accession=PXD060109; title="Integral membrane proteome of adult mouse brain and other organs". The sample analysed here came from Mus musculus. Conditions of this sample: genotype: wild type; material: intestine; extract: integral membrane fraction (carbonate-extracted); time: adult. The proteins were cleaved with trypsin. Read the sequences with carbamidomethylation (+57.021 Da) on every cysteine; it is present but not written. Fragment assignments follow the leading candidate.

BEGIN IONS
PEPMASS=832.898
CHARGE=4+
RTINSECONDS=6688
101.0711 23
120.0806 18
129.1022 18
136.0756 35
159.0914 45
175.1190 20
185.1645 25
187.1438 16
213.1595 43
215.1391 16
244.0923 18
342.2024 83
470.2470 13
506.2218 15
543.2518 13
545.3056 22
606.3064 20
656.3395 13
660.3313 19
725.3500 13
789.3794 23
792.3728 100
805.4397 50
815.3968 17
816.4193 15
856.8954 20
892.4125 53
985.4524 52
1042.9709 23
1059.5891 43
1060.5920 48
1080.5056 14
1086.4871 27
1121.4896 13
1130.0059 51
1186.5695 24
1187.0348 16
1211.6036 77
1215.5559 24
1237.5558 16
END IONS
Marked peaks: 175.12 y1, 545.31 y5, 660.33 y6, 789.38 y7, 1215.56 y11, 792.37 y14^2+, 856.90 y15^2+, 892.41 y16^2+, 985.45 y17^2+, 1042.97 y18^2+, 1086.49 y19^2+, 1130.01 y20^2+, 543.25 b6, 656.34 b7, 1121.49 y20-NH3^2+, 725.35 b8-H2O, 185.16 internal-VI-CO, 187.14 internal-IT-CO, 213.16 internal-VI, 215.14 internal-IT, 101.07 imm Q, 159.09 imm W
Match: NSQGGVISITISSDWAEPRDPSNQEDVEAAR, probable, 90%
Elemental formula: C138H218N42O54
Explained intensity: 55%
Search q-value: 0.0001
Observed mass: 3327.563 Da